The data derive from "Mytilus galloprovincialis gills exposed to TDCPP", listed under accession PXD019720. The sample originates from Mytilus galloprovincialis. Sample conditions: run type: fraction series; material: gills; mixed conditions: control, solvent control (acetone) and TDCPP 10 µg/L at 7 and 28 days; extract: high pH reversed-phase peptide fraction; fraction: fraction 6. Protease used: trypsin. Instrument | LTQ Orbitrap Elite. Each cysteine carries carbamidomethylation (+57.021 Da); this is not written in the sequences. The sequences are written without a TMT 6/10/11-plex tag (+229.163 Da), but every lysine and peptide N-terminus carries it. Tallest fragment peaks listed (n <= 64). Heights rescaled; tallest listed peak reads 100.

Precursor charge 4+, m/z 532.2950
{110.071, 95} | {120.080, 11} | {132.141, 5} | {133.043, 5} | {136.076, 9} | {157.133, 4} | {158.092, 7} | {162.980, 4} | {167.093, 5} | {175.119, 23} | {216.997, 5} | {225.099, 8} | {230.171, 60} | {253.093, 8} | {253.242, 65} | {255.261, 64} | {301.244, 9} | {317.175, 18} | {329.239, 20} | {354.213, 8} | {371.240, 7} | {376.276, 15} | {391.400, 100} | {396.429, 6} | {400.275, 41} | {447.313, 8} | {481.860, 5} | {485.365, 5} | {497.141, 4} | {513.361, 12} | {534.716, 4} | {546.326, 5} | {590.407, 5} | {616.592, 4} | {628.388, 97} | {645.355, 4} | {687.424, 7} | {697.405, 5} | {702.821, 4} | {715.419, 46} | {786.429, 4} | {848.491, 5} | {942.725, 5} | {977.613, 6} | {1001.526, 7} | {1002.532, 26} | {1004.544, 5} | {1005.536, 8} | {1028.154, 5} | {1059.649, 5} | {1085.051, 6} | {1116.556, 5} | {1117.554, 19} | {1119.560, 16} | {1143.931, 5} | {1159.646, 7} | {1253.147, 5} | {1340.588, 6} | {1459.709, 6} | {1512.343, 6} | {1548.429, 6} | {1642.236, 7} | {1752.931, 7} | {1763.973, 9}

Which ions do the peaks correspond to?
y1 +R 175.12, y3 +PV 371.24, b1 +V 329.24, b2 +A 400.28, b3 +I 513.36, b4 +D 628.39, b5 +S 715.42, y1-NH3 158.09, y3-NH3 354.21, b5-H2O 697.41, a1 301.24, a3 485.37, a5 687.42, int GMK 546.33, imm H 110.07, cleaved tag 230.17

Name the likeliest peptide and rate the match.
VAIDSHDGWGMKPVR 0.99

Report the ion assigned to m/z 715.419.
m/z 715.419 is assigned as b5, that is, the first 5 residues (VAIDS), charge 1+.

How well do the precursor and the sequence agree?
Computed m/z 532.2950, giving 0.0 ppm error.

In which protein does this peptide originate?
Trinucleotide repeat-containing gene 6 protein (MGAL_10B046691, A0A8B6DJT0), residues 347 to 361.